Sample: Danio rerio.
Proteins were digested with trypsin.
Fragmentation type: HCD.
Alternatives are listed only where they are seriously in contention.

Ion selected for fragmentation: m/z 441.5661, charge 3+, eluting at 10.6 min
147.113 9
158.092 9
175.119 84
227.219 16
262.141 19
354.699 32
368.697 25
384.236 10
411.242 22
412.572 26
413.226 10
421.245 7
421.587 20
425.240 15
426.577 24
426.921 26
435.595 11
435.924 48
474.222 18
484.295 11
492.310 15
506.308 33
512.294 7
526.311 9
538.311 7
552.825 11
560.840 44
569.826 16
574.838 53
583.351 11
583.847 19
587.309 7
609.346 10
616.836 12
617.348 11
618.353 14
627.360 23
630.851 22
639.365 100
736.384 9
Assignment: RKNEAHLPDDK (90%)
Mods: none
Chemical formula: C55H91N19O19
Calculated monoisotopic mass: 1321.6739 Da
Matched intensity: 12%
Bond coverage: 4 of 10
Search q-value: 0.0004
From protein: Protein transport protein sec16 (sec16a, A0A8M3B225)
Location: 1947-1957
Stretches of unproven order: R1-H6, P8-D9
Peaks accounted for:
- y(1), 147.113
- y(2), 262.141
- b(6)(2+), 368.697
- b(7)(2+), 425.240
- y(4), 474.222
- y(5), 587.309
- b(6), 736.384